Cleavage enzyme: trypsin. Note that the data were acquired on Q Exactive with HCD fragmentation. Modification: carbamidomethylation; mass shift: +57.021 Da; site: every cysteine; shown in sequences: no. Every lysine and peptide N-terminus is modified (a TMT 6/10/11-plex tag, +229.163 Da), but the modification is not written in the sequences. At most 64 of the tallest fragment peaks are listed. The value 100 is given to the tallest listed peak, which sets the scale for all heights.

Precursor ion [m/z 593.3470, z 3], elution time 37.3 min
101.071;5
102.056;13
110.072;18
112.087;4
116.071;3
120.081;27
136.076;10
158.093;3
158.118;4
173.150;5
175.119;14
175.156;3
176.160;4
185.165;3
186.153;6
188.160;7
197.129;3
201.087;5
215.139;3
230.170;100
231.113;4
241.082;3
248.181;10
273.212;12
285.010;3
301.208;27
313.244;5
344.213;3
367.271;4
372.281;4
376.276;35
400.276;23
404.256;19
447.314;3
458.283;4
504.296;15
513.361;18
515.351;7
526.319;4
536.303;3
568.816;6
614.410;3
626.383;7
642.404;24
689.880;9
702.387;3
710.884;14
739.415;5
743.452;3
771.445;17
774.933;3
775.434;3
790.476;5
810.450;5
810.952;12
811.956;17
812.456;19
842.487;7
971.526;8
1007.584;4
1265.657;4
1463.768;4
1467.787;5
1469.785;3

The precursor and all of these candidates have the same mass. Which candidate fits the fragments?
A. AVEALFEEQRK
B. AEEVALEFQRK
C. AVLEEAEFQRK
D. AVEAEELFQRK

Candidate C. The number of matched b and y ions is 5 for A, 6 for B, 14 for C and 7 for D.

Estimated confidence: almost certain, 99%
Identified fragments: 101.071 = imm Q, 102.056 = imm E, 112.087 = imm R-NH3, 120.081 = imm F, 201.087 = int EA, 230.170 = whole tag, 273.212 = a1, 301.208 = b1, 372.281 = a2, 376.276 = y1, 400.276 = b2, 404.256 = y4++, 504.296 = y6++, 513.361 = b3, 515.351 = y2-NH3, 568.816 = y7++, 614.410 = a4, 642.404 = b4, 689.880 = y9++, 739.415 = y10++, 743.452 = a5, 771.445 = b5, 790.476 = y4-NH3, 842.487 = b6, 971.526 = b7, 1007.584 = y6